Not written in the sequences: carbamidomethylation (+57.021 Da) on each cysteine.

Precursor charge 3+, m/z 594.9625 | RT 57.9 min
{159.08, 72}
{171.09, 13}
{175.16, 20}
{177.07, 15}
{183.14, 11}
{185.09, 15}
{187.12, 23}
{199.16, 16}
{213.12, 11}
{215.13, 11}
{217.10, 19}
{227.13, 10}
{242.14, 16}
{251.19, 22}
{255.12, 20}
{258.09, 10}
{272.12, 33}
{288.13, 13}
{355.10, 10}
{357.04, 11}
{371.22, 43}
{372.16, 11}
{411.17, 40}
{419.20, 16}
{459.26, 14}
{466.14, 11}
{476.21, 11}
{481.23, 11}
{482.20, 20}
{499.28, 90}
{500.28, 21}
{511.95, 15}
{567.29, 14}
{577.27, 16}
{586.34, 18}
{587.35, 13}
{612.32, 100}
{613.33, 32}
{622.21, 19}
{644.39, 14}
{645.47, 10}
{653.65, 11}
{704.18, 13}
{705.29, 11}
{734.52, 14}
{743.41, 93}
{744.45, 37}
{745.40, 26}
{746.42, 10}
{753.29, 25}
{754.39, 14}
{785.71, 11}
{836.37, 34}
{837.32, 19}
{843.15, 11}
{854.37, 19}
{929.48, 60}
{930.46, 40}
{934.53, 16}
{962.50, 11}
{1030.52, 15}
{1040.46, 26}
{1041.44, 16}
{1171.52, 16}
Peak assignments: y1 = 175.16 | y2 = 272.12 | y3 = 371.22 | y4 = 499.28 | y5 = 612.32 | y6 = 743.41 | y7 = 929.48 | y8 = 1030.52 | b2 = 251.19 | b3 = 411.17 | b5 = 622.21 | b6 = 753.29 | b7 = 854.37 | b8 = 1040.46 | b9 = 1171.52 | b9 2+ = 586.34 | y4-H2O = 481.23 | b7-H2O = 836.37 | b9-H2O 2+ = 577.27 | y2-NH3 or b4 2+ = 255.12 | imm(W) = 159.08 | y3 13C = 372.16 | y4 13C = 500.28 | y5 13C = 613.33 | y6 13C = 744.45 | b6 13C = 754.39 | b7-H2O 13C = 837.32 | y7 13C = 930.46 | b8 13C = 1041.44
Proposed peptide: IHCPNMTWMIQVPR
Estimated confidence: 90%
Lower-ranked matches: n/a
Modified residues: only the fixed ones | Chemical formula: C78H123N23O19S3 | Share of listed intensity explained: 67% | Cleavages seen: 11 of 13 | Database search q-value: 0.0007 | Taxon: Homo sapiens | Stretches of unproven order: I1-H2, P4-N5

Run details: The sample comes from Homo sapiens. The sample: material: skeletal muscle biopsy; clinical group: healthy (no neuromuscular disorder); extract: whole tissue protein lysate, tryptic digest. Digestion: trypsin. Mass spectrometer: Orbitrap Fusion Lumos. Fragmentation method: HCD. The fragment scans are low resolution (about ±0.5 m/z).